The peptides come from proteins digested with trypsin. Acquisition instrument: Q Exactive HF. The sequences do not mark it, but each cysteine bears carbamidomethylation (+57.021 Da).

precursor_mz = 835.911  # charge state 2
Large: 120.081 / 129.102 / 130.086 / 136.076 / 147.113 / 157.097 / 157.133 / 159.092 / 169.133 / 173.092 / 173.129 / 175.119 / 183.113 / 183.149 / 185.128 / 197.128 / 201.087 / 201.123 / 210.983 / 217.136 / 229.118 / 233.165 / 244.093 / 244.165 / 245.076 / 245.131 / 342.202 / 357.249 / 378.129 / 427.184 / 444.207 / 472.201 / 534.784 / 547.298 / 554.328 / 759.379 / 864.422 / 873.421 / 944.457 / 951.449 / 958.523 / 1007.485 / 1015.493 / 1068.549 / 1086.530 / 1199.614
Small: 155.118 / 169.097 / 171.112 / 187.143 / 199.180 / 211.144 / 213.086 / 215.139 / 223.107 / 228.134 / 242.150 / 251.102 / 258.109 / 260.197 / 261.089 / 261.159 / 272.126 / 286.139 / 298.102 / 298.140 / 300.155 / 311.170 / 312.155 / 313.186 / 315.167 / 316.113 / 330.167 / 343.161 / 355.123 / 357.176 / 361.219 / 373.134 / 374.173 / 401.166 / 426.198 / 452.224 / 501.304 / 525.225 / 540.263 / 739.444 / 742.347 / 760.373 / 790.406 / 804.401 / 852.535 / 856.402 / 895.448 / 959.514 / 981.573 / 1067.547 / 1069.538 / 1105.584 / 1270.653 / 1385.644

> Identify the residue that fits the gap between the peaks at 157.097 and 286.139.
For a gap of 129.042, the match is glutamate (E), with residue mass 129.043.

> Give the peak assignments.
175.119 is y1 +R, 361.219 is y3 +SV, 547.298 is y4 +W, 759.379 is y6 +PD, 873.421 is y7 +N, 944.457 is y8 +A, 1015.493 is y9 +A, 1086.530 is y10 +A, 1199.614 is y11 +I, 1270.653 is y12 +A, 157.097 is b2 +GV, 286.139 is b3 +E, 401.166 is b4 +D, 472.201 is b5 +A, 742.347 is y6-NH3, 129.102 is a2, 444.207 is a5, 298.102 is EDA-H2O internal, 300.155 is DAI internal, 316.113 is EDA internal, 159.092 is imm W

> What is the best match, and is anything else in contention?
{"GVEDAIAAANPDWSVR": "99%"}

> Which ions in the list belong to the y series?
y1, y3, y4, y6, y7, y8, y9, y10, y11 and y12.

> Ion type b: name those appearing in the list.
b2, b3, b4 and b5.

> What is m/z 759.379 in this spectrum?
The peak at m/z 759.379 is assigned to y6, which represents the last 6 residues (PDWSVR), charge 1+.

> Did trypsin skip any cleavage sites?
Count: 0.